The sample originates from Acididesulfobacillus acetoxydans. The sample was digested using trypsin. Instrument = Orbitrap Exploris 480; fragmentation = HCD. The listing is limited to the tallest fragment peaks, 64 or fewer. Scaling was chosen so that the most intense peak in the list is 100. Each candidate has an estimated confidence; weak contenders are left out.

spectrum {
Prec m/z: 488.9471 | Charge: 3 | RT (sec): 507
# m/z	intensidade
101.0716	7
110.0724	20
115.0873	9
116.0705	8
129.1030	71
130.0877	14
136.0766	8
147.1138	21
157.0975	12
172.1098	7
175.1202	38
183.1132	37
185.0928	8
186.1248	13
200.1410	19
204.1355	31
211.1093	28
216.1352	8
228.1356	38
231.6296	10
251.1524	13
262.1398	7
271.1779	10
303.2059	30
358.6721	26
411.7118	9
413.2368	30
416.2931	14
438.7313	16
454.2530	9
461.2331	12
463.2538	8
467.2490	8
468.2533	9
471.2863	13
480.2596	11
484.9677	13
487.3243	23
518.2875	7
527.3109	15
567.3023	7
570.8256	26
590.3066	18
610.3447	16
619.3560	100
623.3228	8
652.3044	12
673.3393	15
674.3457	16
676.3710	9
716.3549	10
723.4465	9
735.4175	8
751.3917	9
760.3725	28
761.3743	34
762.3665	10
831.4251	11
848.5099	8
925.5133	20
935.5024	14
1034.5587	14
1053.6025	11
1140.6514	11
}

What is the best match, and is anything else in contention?
LNPSKSDHVAIVGK
Confidence in the match: 99%
Could also be: none close

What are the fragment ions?
147.1138 is y1, 204.1355 is y2, 303.2059 is y3, 416.2931 is y4, 487.3243 is y5, 723.4465 is y7, 925.5133 is y9, 463.2538 is y9^2+, 1053.6025 is y10, 527.3109 is y10^2+, 1140.6514 is y11, 570.8256 is y11^2+, 619.3560 is y12^2+, 413.2368 is y12^3+, 676.3710 is y13^2+, 228.1356 is b2, 129.1030 is y1-H2O, 130.0877 is y1-NH3, 186.1248 is y2-H2O, 454.2530 is y9-H2O^2+, 610.3447 is y12-H2O^2+, 211.1093 is b2-NH3, 200.1410 is a2, 157.0975 is internal VG, 185.0928 is internal PS, 216.1352 is internal SK, 652.3044 is internal PSKSDH, 110.0724 is imm(H)